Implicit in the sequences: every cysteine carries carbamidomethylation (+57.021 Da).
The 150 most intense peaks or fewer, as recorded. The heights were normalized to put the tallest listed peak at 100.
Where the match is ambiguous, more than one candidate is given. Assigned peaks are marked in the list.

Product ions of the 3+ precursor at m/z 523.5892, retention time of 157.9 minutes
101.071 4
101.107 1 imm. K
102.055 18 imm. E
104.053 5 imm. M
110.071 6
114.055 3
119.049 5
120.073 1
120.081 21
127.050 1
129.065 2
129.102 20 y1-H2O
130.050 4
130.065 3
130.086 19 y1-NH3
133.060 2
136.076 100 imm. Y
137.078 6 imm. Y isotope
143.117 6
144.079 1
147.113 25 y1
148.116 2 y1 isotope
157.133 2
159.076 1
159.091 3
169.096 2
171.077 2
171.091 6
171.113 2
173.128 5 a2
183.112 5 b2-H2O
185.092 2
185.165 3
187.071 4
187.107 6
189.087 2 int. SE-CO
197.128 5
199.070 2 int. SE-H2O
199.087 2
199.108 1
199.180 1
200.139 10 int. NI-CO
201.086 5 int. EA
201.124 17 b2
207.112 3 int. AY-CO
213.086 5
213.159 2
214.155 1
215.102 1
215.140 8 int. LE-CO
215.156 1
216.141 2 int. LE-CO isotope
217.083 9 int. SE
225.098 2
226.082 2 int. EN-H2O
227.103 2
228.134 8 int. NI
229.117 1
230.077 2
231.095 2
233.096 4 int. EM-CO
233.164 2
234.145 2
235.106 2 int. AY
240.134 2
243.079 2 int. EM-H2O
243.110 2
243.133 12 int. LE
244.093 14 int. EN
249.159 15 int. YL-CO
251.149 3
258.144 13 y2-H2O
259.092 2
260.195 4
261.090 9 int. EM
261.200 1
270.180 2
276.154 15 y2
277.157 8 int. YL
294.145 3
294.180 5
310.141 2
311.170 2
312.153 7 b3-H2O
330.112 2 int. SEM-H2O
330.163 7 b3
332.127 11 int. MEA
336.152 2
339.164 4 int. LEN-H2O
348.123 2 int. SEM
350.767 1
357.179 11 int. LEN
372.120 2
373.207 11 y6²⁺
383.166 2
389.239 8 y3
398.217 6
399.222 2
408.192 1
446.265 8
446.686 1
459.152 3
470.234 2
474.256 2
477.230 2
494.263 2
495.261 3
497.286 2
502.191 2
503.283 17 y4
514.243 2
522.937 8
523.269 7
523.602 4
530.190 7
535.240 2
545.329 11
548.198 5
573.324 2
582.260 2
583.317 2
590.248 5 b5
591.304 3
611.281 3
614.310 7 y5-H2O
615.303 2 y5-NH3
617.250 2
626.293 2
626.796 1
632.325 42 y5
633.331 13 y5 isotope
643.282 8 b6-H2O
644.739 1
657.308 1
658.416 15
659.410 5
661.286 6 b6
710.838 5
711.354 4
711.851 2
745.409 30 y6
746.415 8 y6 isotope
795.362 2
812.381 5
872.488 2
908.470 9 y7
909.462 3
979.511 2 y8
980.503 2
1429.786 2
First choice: LSEMEAYLENIEK [confident, 99%]
Elemental formula: C68H109N15O25S
Theoretical neutral mass: 1567.7440 Da
Precursor mass error: +1.1 ppm
Intensity explained: 66%
Cleavages seen: 10 of 12
Protein match: U3 small nucleolar ribonucleoprotein protein MPP10 (MPHOSPH10, O00566)

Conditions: Organism: Homo sapiens. The sample: material: colorectal tissue, microdissected cells (FFPE); clinical group: adenoma. Proteolytic enzyme: trypsin. Fragmentation was done with HCD.